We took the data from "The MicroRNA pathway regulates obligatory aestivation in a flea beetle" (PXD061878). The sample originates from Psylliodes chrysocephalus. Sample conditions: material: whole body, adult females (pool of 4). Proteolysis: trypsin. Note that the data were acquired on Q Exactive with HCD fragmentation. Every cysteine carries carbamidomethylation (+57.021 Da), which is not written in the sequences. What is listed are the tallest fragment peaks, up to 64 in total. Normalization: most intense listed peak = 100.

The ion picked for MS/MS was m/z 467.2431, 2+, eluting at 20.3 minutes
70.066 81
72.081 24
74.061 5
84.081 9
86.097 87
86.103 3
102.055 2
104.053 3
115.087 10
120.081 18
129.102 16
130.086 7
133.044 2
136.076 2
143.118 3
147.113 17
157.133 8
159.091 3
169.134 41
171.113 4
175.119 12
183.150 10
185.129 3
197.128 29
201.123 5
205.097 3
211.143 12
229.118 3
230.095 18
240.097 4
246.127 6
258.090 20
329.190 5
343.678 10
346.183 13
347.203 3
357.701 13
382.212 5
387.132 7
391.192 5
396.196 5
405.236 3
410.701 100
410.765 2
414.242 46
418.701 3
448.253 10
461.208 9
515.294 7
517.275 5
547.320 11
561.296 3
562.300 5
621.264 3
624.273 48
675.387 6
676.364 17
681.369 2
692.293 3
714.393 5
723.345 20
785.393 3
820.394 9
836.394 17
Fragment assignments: imm. P 70.066; imm. V 72.081; imm. L/I 86.097; imm. Y 136.076; PV-CO internal 169.134; y1 175.119; a2 183.150; PV internal 197.128; b2 211.143; y3 346.183; y7^2 410.701; y4 461.208; y5 624.273; y6 723.345; y7 820.394
Best match: IPVYDGNR
Confidence in the match: 99%
PTMs: none
Chemical formula: C41H64N12O13
Precursor mass error: +0.1 ppm
Bonds covered: 6 of 7
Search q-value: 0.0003
Organism: Psylliodes chrysocephalus
Neutral mass: 932.472 Da
Residues the ladder does not order: G6-N7